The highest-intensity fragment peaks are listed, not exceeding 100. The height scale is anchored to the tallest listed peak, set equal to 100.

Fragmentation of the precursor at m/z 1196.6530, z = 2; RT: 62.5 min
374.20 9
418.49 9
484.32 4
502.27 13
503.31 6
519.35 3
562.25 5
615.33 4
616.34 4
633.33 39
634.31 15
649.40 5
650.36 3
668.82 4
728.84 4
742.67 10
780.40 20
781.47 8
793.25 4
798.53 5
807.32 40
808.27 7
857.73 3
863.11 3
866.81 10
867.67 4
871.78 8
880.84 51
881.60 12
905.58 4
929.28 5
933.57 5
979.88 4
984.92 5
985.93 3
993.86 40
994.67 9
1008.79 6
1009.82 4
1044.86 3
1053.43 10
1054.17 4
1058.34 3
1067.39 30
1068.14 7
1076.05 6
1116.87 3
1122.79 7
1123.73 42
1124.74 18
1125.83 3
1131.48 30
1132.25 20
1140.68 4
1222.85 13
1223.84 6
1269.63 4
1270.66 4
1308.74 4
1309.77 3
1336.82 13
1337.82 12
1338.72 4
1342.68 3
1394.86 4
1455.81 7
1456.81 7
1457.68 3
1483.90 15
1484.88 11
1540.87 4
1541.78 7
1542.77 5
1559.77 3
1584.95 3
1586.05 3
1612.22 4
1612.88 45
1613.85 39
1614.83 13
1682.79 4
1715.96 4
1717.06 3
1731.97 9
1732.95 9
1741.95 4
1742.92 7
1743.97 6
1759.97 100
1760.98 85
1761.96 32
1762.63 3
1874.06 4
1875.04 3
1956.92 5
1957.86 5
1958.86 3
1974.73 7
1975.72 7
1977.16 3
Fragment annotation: 633.33: y5, 780.40: y6 +F, 1269.63: y10, 1874.06: y13 +GK(itraq8)D, 418.49: b1 +(itraq8)-L, 519.35: b2 +T, 1008.79: b4 +GK(itraq8), 1123.73: b5 +D, 1222.85: b6 +V, 1336.82: b7 +N, 1483.90: b8 +F, 742.67: b8(2+), 1612.88: b9 +E, 807.32: b9(2+), 1759.97: b10 +F, 880.84: b10(2+), 993.86: b12(2+) +PE, 1067.39: b13(2+) +F, 1131.48: b14(2+) +Q, 615.33: y5-H2O, 616.34: y5-NH3, 1956.92: y14-H2O, 1741.95: b10-H2O, 1742.92: b10-NH3, 1584.95: a9, 1731.97: a10, 634.31: y5+i, 781.47: y6+i, 1009.82: b4+i, 1124.74: b5+i, 1223.84: b6+i, 1337.82: b7+i, 1484.88: b8+i, 1613.85: b9+i, 1743.97: b10-NH3+i, 1760.98: b10+i, 1875.04: y13+i, 1957.86: y14-H2O+i
Candidate: (itraq8)-LTGK(itraq8)DVNFEFPEFQL (prob. 99%)
Mods: an iTRAQ 8-plex tag on the N-terminus and an iTRAQ 8-plex tag on K4
Formula: C98[13C]14H170N24[15N]2O31
Matched intensity: 68%
Backbone bonds with an ion: 12 of 14
Residues the ladder does not order: G3-K4, P11-E12

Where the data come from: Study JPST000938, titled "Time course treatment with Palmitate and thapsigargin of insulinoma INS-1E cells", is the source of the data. Species sampled: Rattus rattus. Sample details: material: INS-1E insulinoma cells; strain: INS-1E. Digestion of the proteins employed trypsin. Which instrument and fragmentation? LTQ Orbitrap Velos and CID. The fragment scans are low resolution (about ±0.5 m/z).